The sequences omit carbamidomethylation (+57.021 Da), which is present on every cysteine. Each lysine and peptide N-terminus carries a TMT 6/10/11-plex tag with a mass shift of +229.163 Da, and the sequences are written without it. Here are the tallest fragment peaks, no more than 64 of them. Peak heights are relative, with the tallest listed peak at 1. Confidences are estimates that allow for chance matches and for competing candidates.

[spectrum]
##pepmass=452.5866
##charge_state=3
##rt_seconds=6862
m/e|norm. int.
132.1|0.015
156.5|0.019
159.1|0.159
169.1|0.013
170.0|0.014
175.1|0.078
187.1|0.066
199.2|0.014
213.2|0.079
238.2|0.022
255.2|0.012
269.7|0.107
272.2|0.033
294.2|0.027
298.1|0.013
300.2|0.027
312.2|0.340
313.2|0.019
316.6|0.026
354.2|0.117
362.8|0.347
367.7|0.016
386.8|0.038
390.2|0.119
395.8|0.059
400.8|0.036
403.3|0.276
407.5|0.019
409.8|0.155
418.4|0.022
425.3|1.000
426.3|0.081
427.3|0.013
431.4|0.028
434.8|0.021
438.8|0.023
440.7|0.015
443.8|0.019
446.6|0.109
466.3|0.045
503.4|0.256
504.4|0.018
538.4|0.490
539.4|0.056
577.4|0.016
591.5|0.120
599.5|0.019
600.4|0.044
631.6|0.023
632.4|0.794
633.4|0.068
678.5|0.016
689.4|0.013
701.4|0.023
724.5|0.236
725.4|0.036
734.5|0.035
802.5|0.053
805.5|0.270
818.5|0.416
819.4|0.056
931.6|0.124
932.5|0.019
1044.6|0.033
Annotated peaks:
175.1,y1
312.2,y2
425.3,y3
213.2,y3++
538.4,y4
269.7,y4++
724.5,y5
362.8,y5++
390.2,b1
503.4,b2
632.4,b3
818.5,b4
409.8,b4++
931.6,b5
466.3,b5++
1044.6,b6
591.5,b7++
294.2,y2-H2O
418.4,y6-H2O++
400.8,b4-H2O++
446.6,p-H2O+++
159.1,immonium W
426.3,y3 M+1
504.4,b2 M+1
539.4,y4 M+1
633.4,b3 M+1
725.4,y5 M+1
819.4,b4 M+1
932.5,b5 M+1
Candidate peptides: {"CLEWLIHR": "99%"}
Mods: only the fixed ones; Formula: C59[13C]4H99N16[15N]O14S; Source protein: HEAT repeat-containing protein 1 (HEATR1, Q9H583); Measured neutral mass: 1354.738 Da; Order not shown by the fragments: none

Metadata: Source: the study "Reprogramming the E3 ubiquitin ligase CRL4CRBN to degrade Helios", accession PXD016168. The sample was obtained from Homo sapiens. Conditions of this sample: run type: fraction series; strain: Jurkat; material: cells; health: T-cell acute lymphoblastic leukemia cell line; time: 4 hours; tmt channels: vehicle (DMSO) x3, ALV1 1 µM, ALV2 1 µM; fraction: 24. Protein digestion was performed with trypsin. Instrument: Orbitrap Fusion Lumos, CID. Expect fragment mass errors of up to 0.5 m/z.